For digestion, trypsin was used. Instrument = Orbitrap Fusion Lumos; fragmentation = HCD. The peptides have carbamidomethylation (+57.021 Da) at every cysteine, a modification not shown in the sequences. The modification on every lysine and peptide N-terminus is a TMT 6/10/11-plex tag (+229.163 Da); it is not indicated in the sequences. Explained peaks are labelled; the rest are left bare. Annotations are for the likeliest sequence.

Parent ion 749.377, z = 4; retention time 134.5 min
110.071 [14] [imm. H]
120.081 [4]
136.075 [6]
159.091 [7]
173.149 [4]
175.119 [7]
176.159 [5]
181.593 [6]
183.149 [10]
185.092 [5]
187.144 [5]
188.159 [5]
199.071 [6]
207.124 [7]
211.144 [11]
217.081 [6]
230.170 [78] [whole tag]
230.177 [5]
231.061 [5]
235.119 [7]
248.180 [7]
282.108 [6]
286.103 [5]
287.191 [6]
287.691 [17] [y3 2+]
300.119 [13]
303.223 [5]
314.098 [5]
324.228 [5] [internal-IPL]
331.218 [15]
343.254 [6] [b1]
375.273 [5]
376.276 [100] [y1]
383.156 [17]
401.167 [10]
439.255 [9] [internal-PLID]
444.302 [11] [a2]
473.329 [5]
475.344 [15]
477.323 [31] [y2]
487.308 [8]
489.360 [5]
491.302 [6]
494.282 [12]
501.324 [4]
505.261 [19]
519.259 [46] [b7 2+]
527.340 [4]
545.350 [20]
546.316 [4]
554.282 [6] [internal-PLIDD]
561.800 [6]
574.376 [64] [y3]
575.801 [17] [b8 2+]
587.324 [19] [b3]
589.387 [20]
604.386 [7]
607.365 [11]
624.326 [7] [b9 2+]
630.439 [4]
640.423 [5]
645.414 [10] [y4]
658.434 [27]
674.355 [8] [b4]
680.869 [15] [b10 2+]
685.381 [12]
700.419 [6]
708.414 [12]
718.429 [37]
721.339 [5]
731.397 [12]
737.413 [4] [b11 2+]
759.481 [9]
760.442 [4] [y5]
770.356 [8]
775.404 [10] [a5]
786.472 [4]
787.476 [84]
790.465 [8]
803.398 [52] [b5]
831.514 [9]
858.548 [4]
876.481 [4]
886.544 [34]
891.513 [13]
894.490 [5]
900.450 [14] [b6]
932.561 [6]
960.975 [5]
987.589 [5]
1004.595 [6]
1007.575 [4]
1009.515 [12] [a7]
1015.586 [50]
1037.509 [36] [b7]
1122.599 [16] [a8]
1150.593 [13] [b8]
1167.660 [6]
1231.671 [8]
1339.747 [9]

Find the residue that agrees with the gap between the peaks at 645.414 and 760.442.
They sit 115.028 apart, and that matches aspartate (D) (residue mass 115.027).

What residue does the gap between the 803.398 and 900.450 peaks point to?
That is a gap of 97.052, so it matches proline (P) (residue mass 97.053).

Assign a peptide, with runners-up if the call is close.
IEDSEPHIPLIDDTDAEDDAPTK (prob. 99%)
Likely co-fragmented peptide: TITLEVEPSDTIENVK, 3+, precursor 749.42. Ions: 475.344 -> y2 | 545.350 -> b3 | 589.387 -> y3 | 658.434 -> b4 | 718.429 -> y4 | 787.476 -> b5 | 831.514 -> y5 | 886.544 -> b6 | 932.561 -> y6 | 1015.586 -> b7 | 1231.671 -> y9